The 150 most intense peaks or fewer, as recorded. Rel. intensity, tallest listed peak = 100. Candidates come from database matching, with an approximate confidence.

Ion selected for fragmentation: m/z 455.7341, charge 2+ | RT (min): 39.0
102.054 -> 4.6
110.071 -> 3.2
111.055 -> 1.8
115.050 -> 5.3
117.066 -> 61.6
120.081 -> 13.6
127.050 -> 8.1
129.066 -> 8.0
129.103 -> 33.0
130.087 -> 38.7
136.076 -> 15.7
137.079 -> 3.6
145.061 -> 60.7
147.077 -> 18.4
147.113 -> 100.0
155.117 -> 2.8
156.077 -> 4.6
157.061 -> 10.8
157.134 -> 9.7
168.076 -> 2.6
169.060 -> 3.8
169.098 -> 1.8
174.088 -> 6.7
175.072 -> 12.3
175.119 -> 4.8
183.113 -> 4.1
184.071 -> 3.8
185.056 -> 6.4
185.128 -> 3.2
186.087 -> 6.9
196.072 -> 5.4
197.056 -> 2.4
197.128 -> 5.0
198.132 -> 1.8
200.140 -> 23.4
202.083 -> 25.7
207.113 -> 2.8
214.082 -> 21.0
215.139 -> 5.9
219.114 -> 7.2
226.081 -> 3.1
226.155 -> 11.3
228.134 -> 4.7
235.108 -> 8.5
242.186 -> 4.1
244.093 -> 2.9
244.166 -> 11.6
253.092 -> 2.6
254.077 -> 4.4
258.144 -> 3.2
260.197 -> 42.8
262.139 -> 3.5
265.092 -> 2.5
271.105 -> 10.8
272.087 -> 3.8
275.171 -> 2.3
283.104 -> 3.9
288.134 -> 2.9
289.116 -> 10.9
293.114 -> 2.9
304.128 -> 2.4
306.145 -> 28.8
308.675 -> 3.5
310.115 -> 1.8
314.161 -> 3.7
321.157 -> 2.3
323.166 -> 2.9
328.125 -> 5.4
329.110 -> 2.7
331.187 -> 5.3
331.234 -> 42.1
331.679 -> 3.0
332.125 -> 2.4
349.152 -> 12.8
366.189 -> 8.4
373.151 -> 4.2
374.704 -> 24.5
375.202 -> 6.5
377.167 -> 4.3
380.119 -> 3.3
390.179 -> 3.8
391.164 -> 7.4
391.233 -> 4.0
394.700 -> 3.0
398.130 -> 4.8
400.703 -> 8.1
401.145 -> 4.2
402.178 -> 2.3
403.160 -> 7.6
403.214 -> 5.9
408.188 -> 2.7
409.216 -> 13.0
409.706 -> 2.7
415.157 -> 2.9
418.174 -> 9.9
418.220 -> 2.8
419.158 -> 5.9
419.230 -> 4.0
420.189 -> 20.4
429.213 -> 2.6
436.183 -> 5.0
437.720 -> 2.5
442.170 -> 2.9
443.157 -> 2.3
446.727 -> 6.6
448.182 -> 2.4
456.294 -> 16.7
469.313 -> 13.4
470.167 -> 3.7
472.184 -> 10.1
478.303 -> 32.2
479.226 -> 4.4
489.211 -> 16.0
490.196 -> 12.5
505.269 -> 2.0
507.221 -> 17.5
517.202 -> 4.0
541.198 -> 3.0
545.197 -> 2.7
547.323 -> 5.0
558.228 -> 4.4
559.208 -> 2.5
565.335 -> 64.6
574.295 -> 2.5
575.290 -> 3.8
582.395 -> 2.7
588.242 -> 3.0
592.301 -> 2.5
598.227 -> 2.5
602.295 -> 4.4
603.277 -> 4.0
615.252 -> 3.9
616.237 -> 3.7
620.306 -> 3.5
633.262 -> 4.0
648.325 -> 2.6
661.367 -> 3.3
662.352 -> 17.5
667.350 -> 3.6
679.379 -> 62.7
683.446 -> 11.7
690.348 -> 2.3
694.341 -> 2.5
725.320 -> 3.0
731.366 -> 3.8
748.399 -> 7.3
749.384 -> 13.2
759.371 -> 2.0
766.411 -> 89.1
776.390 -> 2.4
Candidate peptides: {"GSSNSFAIK": 0.99}
Mods: none
Share of listed intensity explained: 66%
Backbone bonds with an ion: 7 of 8
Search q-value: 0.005
Order not shown by the fragments: G1-S2
Peaks accounted for:
a2 117.07
imm. F 120.08
b2-H2O 127.05
y1-H2O 129.10
y1-NH3 130.09
b2 145.06
internal SS-CO 147.08
y1 147.11
internal SS-H2O 157.06
internal AI-CO 157.13
internal SN-CO 174.09
internal SS 175.07
internal SN-H2O 184.07
internal AI 185.13
internal SN 202.08
internal SF-CO 207.11
b3-H2O 214.08
internal FA 219.11
internal SF 235.11
y2-H2O 242.19
y2 260.20
internal SSN-H2O 271.11
internal SFA-H2O 288.13
internal SSN 289.12
internal SFA 306.15
b4-H2O 328.13
b4-NH3 329.11
y6-H2O++ 331.19
y3 331.23
y6-NH3++ 331.68
internal NSF 349.15
y7-H2O++ 374.70
b5-H2O 415.16
y8-H2O++ 418.22
internal SFAI 419.23
internal NSFA 420.19
internal SNSF 436.18
p-H2O++ 446.73
y4 478.30
y5-H2O 547.32
y5 565.34
b7-H2O 633.26
y6-H2O 661.37
y6-NH3 662.35
y6 679.38
y7-H2O 748.40
y7-NH3 749.38
y7 766.41

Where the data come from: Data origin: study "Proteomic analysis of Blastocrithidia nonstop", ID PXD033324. Sample details: organism: Blastocrithidia nonstop; strain: p57; material: cells; extract: tryptic peptides (FASP). enzyme=trypsin. Peptides were fragmented with HCD and the spectra were recorded on LTQ Orbitrap Elite.